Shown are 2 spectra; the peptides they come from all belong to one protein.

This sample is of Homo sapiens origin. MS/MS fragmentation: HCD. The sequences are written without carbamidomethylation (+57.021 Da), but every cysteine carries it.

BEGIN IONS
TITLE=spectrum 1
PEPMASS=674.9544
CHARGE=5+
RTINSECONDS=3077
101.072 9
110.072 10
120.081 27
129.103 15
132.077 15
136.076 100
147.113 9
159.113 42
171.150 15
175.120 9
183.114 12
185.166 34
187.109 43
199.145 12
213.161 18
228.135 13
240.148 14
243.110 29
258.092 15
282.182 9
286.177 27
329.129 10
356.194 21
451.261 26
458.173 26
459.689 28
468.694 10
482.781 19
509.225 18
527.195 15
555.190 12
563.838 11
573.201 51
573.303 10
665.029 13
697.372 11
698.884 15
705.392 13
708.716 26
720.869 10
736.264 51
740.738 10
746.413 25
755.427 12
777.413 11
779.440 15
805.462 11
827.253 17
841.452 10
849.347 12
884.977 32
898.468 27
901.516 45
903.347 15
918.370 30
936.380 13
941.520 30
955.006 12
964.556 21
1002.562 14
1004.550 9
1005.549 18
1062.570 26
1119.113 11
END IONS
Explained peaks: y1 147.113, y6 705.392, y8 901.516, y8^2+ 451.261, y9 1002.562, y12^2+ 698.884, y13^2+ 755.427, y15^2+ 884.977, y16^2+ 941.520, y17^2+ 1005.549, y18^2+ 1062.570, y18^3+ 708.716, y19^2+ 1119.113, y19^3+ 746.413, y20^3+ 779.440, b2 258.092, b3 329.129, b4 458.173, b5 573.201, b6 736.264, b7 849.347, b8 936.380, y1-H2O 129.103, b5-H2O 555.190, b8-H2O 918.370, int SV-CO 159.113, int VV-CO 171.150, int VL-CO 185.166, int SV 187.109, int VV 199.145, int VL 213.161, int LN 228.135, int NQ 243.110, int SVV 286.177, int LNQ 356.194, imm. Q 101.072, imm. H 110.072, imm. Y 136.076
Peptide candidates:
* PCAEDYLSVVLNQLCVLHEKTPVSDRVTK 99%

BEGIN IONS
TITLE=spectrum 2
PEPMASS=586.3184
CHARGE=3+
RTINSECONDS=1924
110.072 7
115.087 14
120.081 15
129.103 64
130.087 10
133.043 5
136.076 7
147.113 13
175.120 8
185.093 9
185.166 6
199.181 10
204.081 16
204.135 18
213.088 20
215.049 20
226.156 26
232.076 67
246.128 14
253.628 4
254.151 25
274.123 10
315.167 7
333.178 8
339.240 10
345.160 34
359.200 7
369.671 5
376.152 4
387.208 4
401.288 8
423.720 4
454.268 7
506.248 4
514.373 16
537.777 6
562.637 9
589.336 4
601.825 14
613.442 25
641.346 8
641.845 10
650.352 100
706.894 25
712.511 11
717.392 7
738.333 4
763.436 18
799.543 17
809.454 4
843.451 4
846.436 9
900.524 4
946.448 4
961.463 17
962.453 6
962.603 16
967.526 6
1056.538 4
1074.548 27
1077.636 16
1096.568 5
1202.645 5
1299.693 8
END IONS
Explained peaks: y1 147.113, y2 204.135, y3 333.178, y6 717.392, y6^2+ 359.200, y7 846.436, y7^2+ 423.720, y8 961.463, y9 1074.548, y9^2+ 537.777, y10 1202.645, y10^2+ 601.825, y11 1299.693, y11^2+ 650.352, y12^2+ 706.894, y13^2+ 763.436, y14^2+ 843.451, y14^3+ 562.637, b2 232.076, b3 345.160, y1-H2O 129.103, y1-NH3 130.087, y3-H2O 315.167, y9-H2O 1056.538, y11-H2O^2+ 641.346, y11-NH3^2+ 641.845, a2 204.081, int PK 226.156, int CL-CO 246.128, int CL 274.123, int LPK 339.240, int CLL 387.208, int PKLD 454.268, imm. C(cam) 133.043
Peptide candidates:
* ACLLPKLDELRDEGK 99%

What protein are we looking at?
Albumin (ALB, P02768).

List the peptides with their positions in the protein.
ACLLPKLDELRDEGK (200-214), PCAEDYLSVVLNQLCVLHEKTPVSDRVTK (471-499).

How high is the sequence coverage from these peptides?
Of 609 residues, they cover 44 (7%).